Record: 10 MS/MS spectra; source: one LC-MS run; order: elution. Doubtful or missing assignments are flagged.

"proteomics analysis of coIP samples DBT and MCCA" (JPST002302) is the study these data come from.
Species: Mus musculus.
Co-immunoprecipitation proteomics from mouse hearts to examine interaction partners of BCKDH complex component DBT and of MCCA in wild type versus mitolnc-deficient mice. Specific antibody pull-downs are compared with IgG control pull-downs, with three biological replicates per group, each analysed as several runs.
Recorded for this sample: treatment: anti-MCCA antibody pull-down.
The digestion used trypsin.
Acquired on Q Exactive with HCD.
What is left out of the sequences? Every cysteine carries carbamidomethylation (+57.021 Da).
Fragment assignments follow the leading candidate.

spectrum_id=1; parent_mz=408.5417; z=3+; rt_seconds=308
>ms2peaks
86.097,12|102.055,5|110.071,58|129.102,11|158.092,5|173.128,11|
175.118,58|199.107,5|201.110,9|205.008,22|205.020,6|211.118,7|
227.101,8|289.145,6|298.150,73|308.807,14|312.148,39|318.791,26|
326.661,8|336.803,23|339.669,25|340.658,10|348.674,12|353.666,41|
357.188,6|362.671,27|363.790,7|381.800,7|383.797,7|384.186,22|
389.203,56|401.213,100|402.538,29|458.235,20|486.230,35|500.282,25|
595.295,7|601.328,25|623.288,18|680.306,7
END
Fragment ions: nothing assigned
Possible identities: none found

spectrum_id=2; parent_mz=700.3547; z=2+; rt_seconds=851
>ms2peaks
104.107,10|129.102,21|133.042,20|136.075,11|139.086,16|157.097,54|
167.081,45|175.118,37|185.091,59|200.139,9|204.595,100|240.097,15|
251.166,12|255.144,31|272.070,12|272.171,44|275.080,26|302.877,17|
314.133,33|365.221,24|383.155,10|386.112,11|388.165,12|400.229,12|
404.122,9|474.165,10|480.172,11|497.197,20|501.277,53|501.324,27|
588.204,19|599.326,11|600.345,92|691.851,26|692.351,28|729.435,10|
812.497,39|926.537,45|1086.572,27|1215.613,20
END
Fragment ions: 175.118 -> y1 | 272.171 -> y2 | 400.229 -> y3 | 501.277 -> y4 | 600.345 -> y5 | 812.497 -> y7 | 926.537 -> y8 | 1086.572 -> y9 | 1215.613 -> y10 | 185.091 -> b2 | 314.133 -> b3 | 474.165 -> b4 | 588.204 -> b5 | 255.144 -> y2-NH3 | 167.081 -> b2-H2O | 157.097 -> a2 | 275.080 -> internal CN | 386.112 -> internal ECN-H2O | 388.165 -> internal CNI | 404.122 -> internal ECN | 133.042 -> C(cam) immonium
Possible identities:
1. (ac)-AAECNIVVTQPR (prob. 85%)
2. something else (prob. 15%)
Mods: acetylation on the N-terminus
Calculated monoisotopic mass: 1398.6925 Da

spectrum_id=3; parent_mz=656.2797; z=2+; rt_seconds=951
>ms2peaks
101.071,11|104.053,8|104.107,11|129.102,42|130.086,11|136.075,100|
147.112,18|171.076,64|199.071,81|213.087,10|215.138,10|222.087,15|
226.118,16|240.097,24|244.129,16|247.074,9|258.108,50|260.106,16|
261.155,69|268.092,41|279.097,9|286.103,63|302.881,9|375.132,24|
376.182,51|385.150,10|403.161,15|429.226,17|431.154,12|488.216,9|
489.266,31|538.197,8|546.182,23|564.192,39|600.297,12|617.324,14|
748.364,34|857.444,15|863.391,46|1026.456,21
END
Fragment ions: 147.112 -> y1 | 261.155 -> y2 | 376.182 -> y3 | 489.266 -> y4 | 617.324 -> y5 | 748.364 -> y6 | 863.391 -> y7 | 1026.456 -> y8 | 199.071 -> b2 | 286.103 -> b3 | 564.192 -> b5 | 129.102 -> y1-H2O | 130.086 -> y1-NH3 | 244.129 -> y2-NH3 | 600.297 -> y5-NH3 | 268.092 -> b3-H2O | 431.154 -> b4-H2O | 546.182 -> b5-H2O | 171.076 -> a2 | 258.108 -> a3 | 247.074 -> internal DM | 260.106 -> internal MQ | 279.097 -> internal YD | 375.132 -> internal DMQ | 488.216 -> internal DMQI | 538.197 -> internal YDMQ | 101.071 -> Q immonium | 104.053 -> M immonium | 136.075 -> Y immonium
Possible identities:
1. (+26)-DGSYDMQIDNK (prob. 90%)
Mods: an acetaldehyde adduct on the N-terminus
Calculated monoisotopic mass: 1310.5449 Da

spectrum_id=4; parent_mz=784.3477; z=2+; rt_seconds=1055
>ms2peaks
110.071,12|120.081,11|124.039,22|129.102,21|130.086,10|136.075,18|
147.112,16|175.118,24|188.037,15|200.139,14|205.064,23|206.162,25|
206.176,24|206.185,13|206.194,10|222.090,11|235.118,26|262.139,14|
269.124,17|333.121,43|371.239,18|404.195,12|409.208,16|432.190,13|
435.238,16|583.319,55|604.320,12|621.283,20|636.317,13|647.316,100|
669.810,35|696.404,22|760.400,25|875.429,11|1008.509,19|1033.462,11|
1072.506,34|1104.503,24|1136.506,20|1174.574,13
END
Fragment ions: 175.118 -> y1 | 435.238 -> y3 | 647.316 -> y5 | 760.400 -> y6 | 875.429 -> y7 | 371.239 -> y3-CH4SO | 583.319 -> y5-CH4SO | 696.404 -> y6-CH4SO
Possible identities:
1. GMQVNM(diox)DIPDM(ox)LR (prob. 35%)
2. something else (prob. 65%)

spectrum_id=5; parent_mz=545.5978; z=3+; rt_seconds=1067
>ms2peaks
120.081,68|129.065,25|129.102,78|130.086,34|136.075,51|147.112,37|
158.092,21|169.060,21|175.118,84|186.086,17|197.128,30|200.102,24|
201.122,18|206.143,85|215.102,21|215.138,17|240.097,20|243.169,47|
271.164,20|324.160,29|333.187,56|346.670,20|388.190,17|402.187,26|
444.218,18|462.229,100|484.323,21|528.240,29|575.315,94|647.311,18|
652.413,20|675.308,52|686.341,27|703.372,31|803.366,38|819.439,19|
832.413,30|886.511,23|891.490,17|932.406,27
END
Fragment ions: 175.118 -> y1 | 333.187 -> y3 | 462.229 -> y4 | 575.315 -> y5 | 703.372 -> y6 | 832.413 -> y7 | 200.102 -> b3++ | 528.240 -> b4 | 675.308 -> b5 | 803.366 -> b6 | 402.187 -> b6++ | 932.406 -> b7 | 158.092 -> y1-NH3 | 444.218 -> y4-H2O | 686.341 -> y6-NH3 | 215.102 -> a2 | 647.311 -> a5 | 120.081 -> F immonium
Possible identities:
1. (+26)-SEREFQEQLESAR (prob. 85%)
2. something else (prob. 15%)
Mods: an acetaldehyde adduct on the N-terminus
Calculated monoisotopic mass: 1633.7696 Da

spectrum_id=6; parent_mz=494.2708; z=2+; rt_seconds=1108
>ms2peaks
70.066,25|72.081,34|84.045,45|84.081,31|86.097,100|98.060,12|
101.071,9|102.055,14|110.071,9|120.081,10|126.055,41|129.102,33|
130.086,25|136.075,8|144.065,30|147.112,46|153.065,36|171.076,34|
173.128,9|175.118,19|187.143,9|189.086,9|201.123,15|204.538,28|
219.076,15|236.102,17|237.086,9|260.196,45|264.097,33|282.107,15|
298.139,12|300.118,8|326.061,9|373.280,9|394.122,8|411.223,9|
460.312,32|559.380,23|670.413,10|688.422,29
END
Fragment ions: 147.112 -> y1 | 260.196 -> y2 | 373.280 -> y3 | 460.312 -> y4 | 559.380 -> y5 | 688.422 -> y6 | 300.118 -> b2 | 129.102 -> y1-H2O | 130.086 -> y1-NH3 | 670.413 -> y6-H2O | 282.107 -> b2-H2O | 144.065 -> a1 | 173.128 -> internal SI-CO | 201.123 -> internal SI | 72.081 -> V immonium | 84.045 -> E-H2O immonium | 84.081 -> K-NH3 immonium | 86.097 -> L/I immonium | 101.071 -> Q immonium | 102.055 -> E immonium
Possible identities:
1. (ac)-EQEVSILK (prob. 85%)
2. something else (prob. 15%)
Mods: acetylation on the N-terminus
Calculated monoisotopic mass: 986.5284 Da

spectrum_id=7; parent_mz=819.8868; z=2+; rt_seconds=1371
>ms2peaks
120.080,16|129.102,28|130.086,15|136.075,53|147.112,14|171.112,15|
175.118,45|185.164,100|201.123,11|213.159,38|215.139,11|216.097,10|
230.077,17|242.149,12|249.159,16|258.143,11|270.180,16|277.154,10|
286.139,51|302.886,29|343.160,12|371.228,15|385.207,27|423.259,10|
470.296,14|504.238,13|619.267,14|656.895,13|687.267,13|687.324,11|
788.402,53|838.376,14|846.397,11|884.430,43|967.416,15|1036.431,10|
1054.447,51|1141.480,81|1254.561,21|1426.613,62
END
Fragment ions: 147.112 -> y1 | 423.259 -> y3 | 838.376 -> y7 | 967.416 -> y8 | 1054.447 -> y9 | 1141.480 -> y10 | 1254.561 -> y11 | 1426.613 -> y13 | 213.159 -> b2 | 270.180 -> b3 | 385.207 -> b4 | 129.102 -> y1-H2O | 130.086 -> y1-NH3 | 1036.431 -> y9-H2O | 619.267 -> y11-NH3++ | 185.164 -> a2 | 171.112 -> internal LG | 201.123 -> internal LS | 249.159 -> internal YL-CO | 277.154 -> internal YL | 286.139 -> internal LGD | 136.075 -> Y immonium
Possible identities:
1. VLGDLSSED(-h2o)GCTYLK (prob. 65%)
2. VLGDLSSEDGCT(-h2o)YLK (prob. 25%)
3. something else (prob. 10%)

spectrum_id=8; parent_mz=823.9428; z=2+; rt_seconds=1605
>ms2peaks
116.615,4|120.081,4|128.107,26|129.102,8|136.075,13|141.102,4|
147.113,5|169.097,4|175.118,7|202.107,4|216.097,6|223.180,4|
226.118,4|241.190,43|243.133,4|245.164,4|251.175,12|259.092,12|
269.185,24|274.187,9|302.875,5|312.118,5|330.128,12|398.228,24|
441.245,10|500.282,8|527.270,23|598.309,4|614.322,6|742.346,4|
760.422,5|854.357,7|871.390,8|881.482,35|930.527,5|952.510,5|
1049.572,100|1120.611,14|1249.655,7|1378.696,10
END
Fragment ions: 175.118 -> y1 | 274.187 -> y2 | 500.282 -> y4 | 614.322 -> y5 | 881.482 -> y8 | 441.245 -> y8++ | 1049.572 -> y10 | 1120.611 -> y11 | 1249.655 -> y12 | 1378.696 -> y13 | 269.185 -> b2 | 398.228 -> b3 | 527.270 -> b4 | 598.309 -> b5 | 251.175 -> b2-H2O | 128.107 -> a1 | 241.190 -> a2 | 141.102 -> internal AP-CO | 169.097 -> internal AP | 226.118 -> internal APG | 243.133 -> internal IE | 259.092 -> internal EE | 312.118 -> internal EEA-H2O | 330.128 -> internal EEA
Possible identities:
1. (ac)-IIEEAPAPGINPEVR (prob. 85%)
2. something else (prob. 15%)
Mods: acetylation on the N-terminus
Calculated monoisotopic mass: 1645.8675 Da

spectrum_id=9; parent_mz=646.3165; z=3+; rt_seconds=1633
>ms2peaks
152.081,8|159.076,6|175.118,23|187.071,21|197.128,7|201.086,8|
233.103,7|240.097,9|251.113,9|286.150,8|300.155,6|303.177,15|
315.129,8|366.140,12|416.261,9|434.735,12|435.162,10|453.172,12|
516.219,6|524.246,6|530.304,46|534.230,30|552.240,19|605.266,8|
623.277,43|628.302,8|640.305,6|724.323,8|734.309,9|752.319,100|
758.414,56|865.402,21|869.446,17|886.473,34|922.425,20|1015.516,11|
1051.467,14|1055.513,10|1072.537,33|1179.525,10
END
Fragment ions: 175.118 -> y1 | 303.177 -> y2 | 416.261 -> y3 | 530.304 -> y4 | 758.414 -> y6 | 886.473 -> y7 | 1015.516 -> y8 | 1072.537 -> y9 | 251.113 -> b2 | 366.140 -> b3 | 453.172 -> b4 | 552.240 -> b5 | 623.277 -> b6 | 752.319 -> b7 | 865.402 -> b8 | 922.425 -> b9 | 1051.467 -> b10 | 1179.525 -> b11 | 286.150 -> y2-NH3 | 628.302 -> y5-NH3 | 869.446 -> y7-NH3 | 434.735 -> y7-H2O++ | 1055.513 -> y9-NH3 | 233.103 -> b2-H2O | 435.162 -> b4-H2O | 534.230 -> b5-H2O | 605.266 -> b6-H2O | 734.309 -> b7-H2O | 152.081 -> a1 | 524.246 -> a5 | 724.323 -> a7 | 159.076 -> internal AD-CO | 187.071 -> internal AD | 201.086 -> internal AE | 300.155 -> internal VAE | 315.129 -> internal GEQ
Possible identities:
1. (ac)-HADSVAELGEQIDNLQR (prob. 90%)
Mods: acetylation on the N-terminus
Calculated monoisotopic mass: 1935.9286 Da

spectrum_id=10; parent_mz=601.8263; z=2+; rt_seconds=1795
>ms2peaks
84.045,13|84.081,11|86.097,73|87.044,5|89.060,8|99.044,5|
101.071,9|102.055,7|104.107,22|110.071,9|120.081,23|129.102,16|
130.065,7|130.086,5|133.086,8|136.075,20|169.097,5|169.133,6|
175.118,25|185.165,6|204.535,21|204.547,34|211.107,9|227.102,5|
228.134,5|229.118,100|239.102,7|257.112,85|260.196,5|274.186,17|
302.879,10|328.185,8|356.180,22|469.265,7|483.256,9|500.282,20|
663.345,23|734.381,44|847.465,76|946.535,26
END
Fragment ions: 175.118 -> y1 | 274.186 -> y2 | 500.282 -> y4 | 663.345 -> y5 | 734.381 -> y6 | 847.465 -> y7 | 946.535 -> y8 | 257.112 -> b2 | 356.180 -> b3 | 469.265 -> b4 | 483.256 -> y4-NH3 | 239.102 -> b2-H2O | 229.118 -> a2 | 328.185 -> a3 | 227.102 -> internal PE | 84.045 -> E-H2O immonium | 86.097 -> L/I immonium | 102.055 -> E immonium | 136.075 -> Y immonium
Possible identities:
1. (ac)-DVVLAYPEVR (prob. 80%)
2. something else (prob. 20%)